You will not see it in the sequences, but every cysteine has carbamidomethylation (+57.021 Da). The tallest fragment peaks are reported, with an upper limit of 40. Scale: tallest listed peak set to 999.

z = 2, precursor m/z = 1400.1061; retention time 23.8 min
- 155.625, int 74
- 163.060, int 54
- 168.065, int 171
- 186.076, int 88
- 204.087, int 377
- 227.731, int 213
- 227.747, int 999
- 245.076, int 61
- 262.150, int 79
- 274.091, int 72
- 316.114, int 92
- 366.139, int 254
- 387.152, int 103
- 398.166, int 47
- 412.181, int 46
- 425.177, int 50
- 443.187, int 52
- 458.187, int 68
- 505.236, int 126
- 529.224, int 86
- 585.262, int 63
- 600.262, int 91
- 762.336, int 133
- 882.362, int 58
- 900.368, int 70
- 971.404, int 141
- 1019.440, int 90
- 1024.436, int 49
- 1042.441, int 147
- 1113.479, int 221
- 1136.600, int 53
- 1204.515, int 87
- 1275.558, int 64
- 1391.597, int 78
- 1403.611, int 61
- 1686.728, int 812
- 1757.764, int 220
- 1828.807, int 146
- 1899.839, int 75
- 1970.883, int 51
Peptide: DEAAAAAGGDAAAAPGEQAGGAGAEGAEGGESR
Match probability: 0.99
Runners-up: none found
Modifications: none
Formula: C109H171N37O50
Theoretical neutral mass: 2798.1975 Da
Matched intensity: 56%
Backbone bonds with an ion: 18 of 32
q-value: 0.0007
Measured neutral mass: 2798.198 Da
Fragment ions:
245.076,b_2
262.150,y_2
316.114,b_3
387.152,b_4
412.181,internal PGEQ
458.187,b_5
505.236,y_5
529.224,b_6
600.262,b_7
762.336,y_8
882.362,b_11-H2O
900.368,b_11
971.404,b_12
1019.440,y_11
1024.436,b_13-H2O
1042.441,b_13
1113.479,b_14
1204.515,y_14
1275.558,y_15
1391.597,precursor-NH3++
1403.611,y_16
1686.728,y_19
1757.764,y_20
1828.807,y_21
1899.839,y_22
1970.883,y_23

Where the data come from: The digest was prepared with trypsin. The fragments were produced by HCD.